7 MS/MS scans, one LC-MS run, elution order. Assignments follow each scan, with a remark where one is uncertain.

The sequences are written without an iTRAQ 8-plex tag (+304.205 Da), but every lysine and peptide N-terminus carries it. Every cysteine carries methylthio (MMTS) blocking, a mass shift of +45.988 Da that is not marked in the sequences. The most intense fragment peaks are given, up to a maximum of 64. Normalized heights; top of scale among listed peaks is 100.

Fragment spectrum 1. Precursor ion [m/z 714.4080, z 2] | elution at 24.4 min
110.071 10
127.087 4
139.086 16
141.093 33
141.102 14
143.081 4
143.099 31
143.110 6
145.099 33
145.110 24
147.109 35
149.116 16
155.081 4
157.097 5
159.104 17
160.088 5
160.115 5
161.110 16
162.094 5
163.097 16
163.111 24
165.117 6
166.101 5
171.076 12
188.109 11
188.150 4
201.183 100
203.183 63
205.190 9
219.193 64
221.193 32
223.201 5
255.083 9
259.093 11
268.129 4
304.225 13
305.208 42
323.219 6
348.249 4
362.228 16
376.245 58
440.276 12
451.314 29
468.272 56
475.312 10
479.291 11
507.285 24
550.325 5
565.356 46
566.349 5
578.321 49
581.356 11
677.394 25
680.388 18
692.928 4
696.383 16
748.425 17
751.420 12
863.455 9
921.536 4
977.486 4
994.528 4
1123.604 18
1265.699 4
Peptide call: AMAVAN(deam)NK
Confidence in the match: confident, 99%
Chemical formula: C47[13C]14H106N16[15N]2O18S
Theoretical neutral mass: 1426.8064 Da
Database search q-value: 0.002
Observed mass: 1426.801 Da
Residues the ladder does not order: none
Identified fragments:
m/z 451.314: y1
m/z 565.356: y2
m/z 680.388: y3
m/z 751.420: y4
m/z 921.536: y6
m/z 376.245: b1
m/z 507.285: b2
m/z 578.321: b3
m/z 677.394: b4
m/z 748.425: b5
m/z 863.455: b6
m/z 977.486: b7
m/z 348.249: a1
m/z 479.291: a2
m/z 550.325: a3
m/z 305.208: whole tag

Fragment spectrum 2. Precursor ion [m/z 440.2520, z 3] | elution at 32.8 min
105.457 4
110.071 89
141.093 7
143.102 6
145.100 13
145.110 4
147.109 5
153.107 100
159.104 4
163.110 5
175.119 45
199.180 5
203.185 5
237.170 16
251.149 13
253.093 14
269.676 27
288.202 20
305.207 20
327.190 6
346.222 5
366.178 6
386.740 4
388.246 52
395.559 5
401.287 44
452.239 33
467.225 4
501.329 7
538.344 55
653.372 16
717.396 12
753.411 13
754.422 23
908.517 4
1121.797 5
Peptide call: M(ox)LTDHLIR
Confidence in the match: confident, 99%
Chemical formula: C50[13C]7H99N16[15N]O16S
Theoretical neutral mass: 1317.7382 Da
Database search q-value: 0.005
Observed mass: 1317.734 Da
Specificity: one end was not made by the enzyme
Residues the ladder does not order: M1-L2
Identified fragments:
m/z 175.119: y1
m/z 288.202: y2
m/z 401.287: y3
m/z 538.344: y4
m/z 269.676: y4++
m/z 653.372: y5
m/z 327.190: y5++
m/z 754.422: y6
m/z 501.329: b2-CH4SO
m/z 251.149: HL internal
m/z 253.093: DH internal
m/z 366.178: DHL internal
m/z 467.225: LTDH internal
m/z 110.071: imm(H)

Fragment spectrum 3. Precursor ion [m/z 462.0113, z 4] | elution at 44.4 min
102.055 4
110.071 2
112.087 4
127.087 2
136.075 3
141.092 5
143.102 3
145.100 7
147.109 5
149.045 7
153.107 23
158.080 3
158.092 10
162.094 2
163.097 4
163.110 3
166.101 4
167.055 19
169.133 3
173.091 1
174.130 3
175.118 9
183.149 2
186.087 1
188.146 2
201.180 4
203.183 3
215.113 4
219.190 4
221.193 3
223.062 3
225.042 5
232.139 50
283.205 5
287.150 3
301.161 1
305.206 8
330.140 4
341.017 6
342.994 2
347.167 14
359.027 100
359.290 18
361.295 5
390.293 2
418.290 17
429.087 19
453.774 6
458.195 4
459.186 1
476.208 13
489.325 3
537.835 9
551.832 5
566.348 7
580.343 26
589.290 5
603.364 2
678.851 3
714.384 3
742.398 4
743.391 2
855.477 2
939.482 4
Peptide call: IANFRPVGPLEN(deam)GR
Confidence in the match: confident, 99%
Chemical formula: C75[13C]7H133N24[15N]O23
Theoretical neutral mass: 1844.0211 Da
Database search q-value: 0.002
Observed mass: 1844.016 Da
Residues the ladder does not order: F4-R5, P6-V7
Identified fragments:
m/z 175.118: y1
m/z 232.139: y2
m/z 347.167: y3
m/z 476.208: y4
m/z 589.290: y5
m/z 939.482: y9
m/z 678.851: y12++
m/z 418.290: b1
m/z 489.325: b2
m/z 603.364: b3
m/z 453.774: b5++
m/z 551.832: b7++
m/z 580.343: b8++
m/z 158.092: y1-NH3
m/z 215.113: y2-NH3
m/z 330.140: y3-NH3
m/z 458.195: y4-H2O
m/z 459.186: y4-NH3
m/z 390.293: a1
m/z 102.055: imm(E)
m/z 112.087: imm(R-NH3)

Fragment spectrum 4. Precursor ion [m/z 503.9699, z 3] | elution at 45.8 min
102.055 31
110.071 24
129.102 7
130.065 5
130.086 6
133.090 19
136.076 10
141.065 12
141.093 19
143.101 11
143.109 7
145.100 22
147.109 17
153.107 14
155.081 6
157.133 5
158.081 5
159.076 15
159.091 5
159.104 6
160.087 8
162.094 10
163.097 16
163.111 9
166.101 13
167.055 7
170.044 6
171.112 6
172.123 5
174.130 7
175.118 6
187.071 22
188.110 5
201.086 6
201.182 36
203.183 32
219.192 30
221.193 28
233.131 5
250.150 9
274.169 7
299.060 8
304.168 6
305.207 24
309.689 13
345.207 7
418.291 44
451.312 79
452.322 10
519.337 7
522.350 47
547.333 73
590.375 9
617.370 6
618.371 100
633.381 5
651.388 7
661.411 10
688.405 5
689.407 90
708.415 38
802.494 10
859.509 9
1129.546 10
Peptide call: no reliable match
Observed mass: 1508.888 Da

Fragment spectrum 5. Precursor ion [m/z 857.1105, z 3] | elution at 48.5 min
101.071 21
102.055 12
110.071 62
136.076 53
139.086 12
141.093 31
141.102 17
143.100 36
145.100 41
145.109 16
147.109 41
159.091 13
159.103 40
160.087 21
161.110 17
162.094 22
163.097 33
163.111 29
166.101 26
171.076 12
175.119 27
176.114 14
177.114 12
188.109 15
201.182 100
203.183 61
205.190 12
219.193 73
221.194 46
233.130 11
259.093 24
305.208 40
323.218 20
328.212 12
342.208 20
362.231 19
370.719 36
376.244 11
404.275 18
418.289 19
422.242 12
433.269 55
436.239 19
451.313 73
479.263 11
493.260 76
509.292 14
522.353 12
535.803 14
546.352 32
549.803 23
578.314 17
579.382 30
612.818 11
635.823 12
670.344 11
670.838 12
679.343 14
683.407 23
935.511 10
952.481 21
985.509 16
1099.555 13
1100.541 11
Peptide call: QLHGMNIGN(deam)SLFDEEGAK
Confidence in the match: probable, 90%
Chemical formula: C97[13C]14H177N29[15N]2O36S
Theoretical neutral mass: 2568.3104 Da
Observed mass: 2568.310 Da
Residues the ladder does not order: D13-G16
Identified fragments:
m/z 451.313: y1
m/z 522.353: y2
m/z 952.481: y6
m/z 1099.555: y7
m/z 433.269: b1
m/z 546.352: b2
m/z 683.407: b3
m/z 342.208: b3++
m/z 370.719: b4++
m/z 436.239: b5++
m/z 985.509: b6
m/z 493.260: b6++
m/z 549.803: b7++
m/z 578.314: b8++
m/z 635.823: b9++
m/z 679.343: b10++
m/z 670.344: b10-H2O++
m/z 101.071: imm(Q)
m/z 102.055: imm(E)
m/z 110.071: imm(H)

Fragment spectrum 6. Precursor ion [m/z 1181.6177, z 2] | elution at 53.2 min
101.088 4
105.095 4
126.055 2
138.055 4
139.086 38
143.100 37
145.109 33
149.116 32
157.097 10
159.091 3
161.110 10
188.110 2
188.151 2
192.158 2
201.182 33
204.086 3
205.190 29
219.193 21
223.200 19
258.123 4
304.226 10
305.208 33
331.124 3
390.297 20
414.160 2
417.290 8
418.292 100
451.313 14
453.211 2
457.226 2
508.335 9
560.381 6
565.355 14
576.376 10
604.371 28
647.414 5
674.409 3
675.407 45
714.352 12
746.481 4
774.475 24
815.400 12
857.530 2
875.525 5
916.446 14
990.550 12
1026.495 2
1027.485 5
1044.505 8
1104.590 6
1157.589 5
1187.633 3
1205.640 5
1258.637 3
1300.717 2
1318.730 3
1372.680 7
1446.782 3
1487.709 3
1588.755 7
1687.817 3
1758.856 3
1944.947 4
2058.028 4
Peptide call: IWAVTDNTLQTTCGGK
Confidence in the match: likely, 75%
Observed mass: 2361.221 Da
Identified fragments:
m/z 451.313: y1
m/z 508.335: y2
m/z 565.355: y3
m/z 714.352: y4
m/z 815.400: y5
m/z 916.446: y6
m/z 1044.505: y7
m/z 1157.589: y8
m/z 1258.637: y9
m/z 1372.680: y10
m/z 1487.709: y11
m/z 1588.755: y12
m/z 1687.817: y13
m/z 1758.856: y14
m/z 1944.947: y15
m/z 418.292: b1
m/z 604.371: b2
m/z 675.407: b3
m/z 774.475: b4
m/z 875.525: b5
m/z 990.550: b6
m/z 1104.590: b7
m/z 1205.640: b8
m/z 1318.730: b9
m/z 1446.782: b10
m/z 1026.495: y7-H2O
m/z 1027.485: y7-NH3
m/z 1187.633: b8-H2O
m/z 1300.717: b9-H2O
m/z 390.297: a1
m/z 576.376: a2
m/z 647.414: a3
m/z 746.481: a4
m/z 258.123: WA internal
m/z 331.124: TDN internal
m/z 159.091: imm(W)
m/z 305.208: whole tag

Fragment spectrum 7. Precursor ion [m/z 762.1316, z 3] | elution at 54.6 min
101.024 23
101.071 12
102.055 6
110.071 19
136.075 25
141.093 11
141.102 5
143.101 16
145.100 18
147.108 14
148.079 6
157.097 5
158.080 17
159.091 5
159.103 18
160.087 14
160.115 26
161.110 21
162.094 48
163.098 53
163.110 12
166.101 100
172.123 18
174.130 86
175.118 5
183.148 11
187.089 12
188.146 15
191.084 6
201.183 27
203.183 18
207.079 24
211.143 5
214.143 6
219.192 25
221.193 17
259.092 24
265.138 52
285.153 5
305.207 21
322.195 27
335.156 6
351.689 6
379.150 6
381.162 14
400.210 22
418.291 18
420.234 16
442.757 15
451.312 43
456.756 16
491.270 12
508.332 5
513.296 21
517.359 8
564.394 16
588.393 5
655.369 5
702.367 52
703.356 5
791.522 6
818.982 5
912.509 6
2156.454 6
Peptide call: N(deam)APNPLLANVAIVQIK
Confidence in the match: probable, 90%
Chemical formula: C90[13C]14H178N26[15N]2O28
Theoretical neutral mass: 2283.3776 Da
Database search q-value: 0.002
Observed mass: 2283.373 Da
Residues the ladder does not order: P3-N4, P5-L6, L7-I12, V13-Q14
Identified fragments:
m/z 451.312: y1
m/z 564.394: y2
m/z 791.522: y4
m/z 420.234: b1
m/z 491.270: b2
m/z 702.367: b4
m/z 912.509: b6
m/z 101.071: imm(Q)
m/z 305.207: whole tag

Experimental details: Sample origin: Trichinella pseudospiralis. ES proteins digested enzymatically, labelled with iTRAQ (113/117 USA, 114/118 AUS, 115/119 RUS), pooled and fractionated; LC-MS/MS on Q Exactive. Sample details: material: excretory-secretory products of muscle larvae; time: muscle larva stage; isolates mixed: USA, Australia, Russia (2 channels each). Peptides were produced with trypsin as the protease. Acquisition instrument: Q Exactive.